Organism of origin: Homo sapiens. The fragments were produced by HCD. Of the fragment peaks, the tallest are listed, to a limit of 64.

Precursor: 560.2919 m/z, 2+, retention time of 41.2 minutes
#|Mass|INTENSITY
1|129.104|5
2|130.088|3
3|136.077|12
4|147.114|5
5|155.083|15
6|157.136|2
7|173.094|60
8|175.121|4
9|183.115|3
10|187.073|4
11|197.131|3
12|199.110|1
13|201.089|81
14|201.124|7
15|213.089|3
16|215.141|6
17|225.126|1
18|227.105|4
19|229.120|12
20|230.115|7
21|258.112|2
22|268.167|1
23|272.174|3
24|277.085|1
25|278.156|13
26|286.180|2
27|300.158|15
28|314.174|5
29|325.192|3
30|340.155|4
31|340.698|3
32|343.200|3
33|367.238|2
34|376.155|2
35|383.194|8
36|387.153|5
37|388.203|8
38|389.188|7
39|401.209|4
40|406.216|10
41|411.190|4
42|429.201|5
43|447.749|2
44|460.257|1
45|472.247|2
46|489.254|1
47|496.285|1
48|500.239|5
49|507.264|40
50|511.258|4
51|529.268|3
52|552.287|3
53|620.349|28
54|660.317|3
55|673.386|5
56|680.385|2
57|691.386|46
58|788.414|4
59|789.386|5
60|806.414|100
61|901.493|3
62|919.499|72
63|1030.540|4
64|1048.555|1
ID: AEIDALTQMK
Conf.: 0.99
Competing matches: -
Chemical formula: C47H82N12O17S
Error: +4.5 ppm
Intensity explained: 84%
Bond coverage: 8 of 9
Source protein: Tektin-2 (TEKT2, Q9UIF3)
Location: 87-96
Organism: Homo sapiens
Neutral mass: 1118.569 Da
Residues whose order the peaks leave open: A1-E2
Fragment annotation:
y1 +K: 147.114
y2 +M: 278.156
y3 +Q: 406.216
y4 +T: 507.264
y5 +L: 620.349
y6 +A: 691.386
y7 +D: 806.414
y8 +I: 919.499
y8++: 460.257
b2 +AE: 201.089
b3 +I: 314.174
b4 +D: 429.201
b5 +A: 500.239
y1-H2O: 129.104
y1-NH3: 130.088
y3-H2O: 388.203
y3-NH3: 389.188
y4-H2O: 489.254
y7-NH3: 789.386
y8-H2O: 901.493
y9-H2O: 1030.540
b4-H2O: 411.190
a2: 173.094
a3: 286.180
a4: 401.209
a5: 472.247
internal DA: 187.073
internal LT-H2O: 197.131
internal ID-CO: 201.124
internal LT: 215.141
internal ID: 229.120
internal TQ: 230.115
internal IDA: 300.158
internal LTQ-H2O: 325.192
internal LTQ: 343.200